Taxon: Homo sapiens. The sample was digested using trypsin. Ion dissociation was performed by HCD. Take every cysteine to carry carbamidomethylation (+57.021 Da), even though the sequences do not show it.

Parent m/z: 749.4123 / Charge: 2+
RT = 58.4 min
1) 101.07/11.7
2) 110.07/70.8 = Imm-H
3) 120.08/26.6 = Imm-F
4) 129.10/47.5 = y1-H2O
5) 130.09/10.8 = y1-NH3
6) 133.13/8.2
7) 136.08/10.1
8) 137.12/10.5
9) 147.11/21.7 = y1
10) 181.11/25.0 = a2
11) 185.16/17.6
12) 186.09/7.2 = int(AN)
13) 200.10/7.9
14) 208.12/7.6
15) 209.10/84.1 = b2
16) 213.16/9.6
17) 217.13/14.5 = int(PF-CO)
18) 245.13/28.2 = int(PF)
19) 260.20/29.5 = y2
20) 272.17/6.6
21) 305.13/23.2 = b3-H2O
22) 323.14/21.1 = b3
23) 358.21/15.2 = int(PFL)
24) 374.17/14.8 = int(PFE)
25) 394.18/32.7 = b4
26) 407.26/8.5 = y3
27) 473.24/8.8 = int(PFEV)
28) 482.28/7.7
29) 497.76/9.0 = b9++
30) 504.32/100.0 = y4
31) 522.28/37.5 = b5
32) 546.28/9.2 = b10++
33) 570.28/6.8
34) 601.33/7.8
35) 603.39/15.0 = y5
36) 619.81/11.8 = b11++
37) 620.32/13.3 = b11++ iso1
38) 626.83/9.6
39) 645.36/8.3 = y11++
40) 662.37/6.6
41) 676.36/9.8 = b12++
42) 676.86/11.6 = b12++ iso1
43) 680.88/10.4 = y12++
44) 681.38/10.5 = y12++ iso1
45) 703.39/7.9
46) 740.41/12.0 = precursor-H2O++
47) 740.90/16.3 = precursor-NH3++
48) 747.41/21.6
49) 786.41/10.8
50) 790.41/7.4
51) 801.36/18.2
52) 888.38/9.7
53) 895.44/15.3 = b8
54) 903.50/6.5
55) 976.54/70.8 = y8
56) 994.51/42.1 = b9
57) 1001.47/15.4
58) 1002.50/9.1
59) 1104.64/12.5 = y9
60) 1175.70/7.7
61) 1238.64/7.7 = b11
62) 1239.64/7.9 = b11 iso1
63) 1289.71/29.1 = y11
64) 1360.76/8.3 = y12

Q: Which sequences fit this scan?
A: {"HANAKPFEVPFLK": "99%"}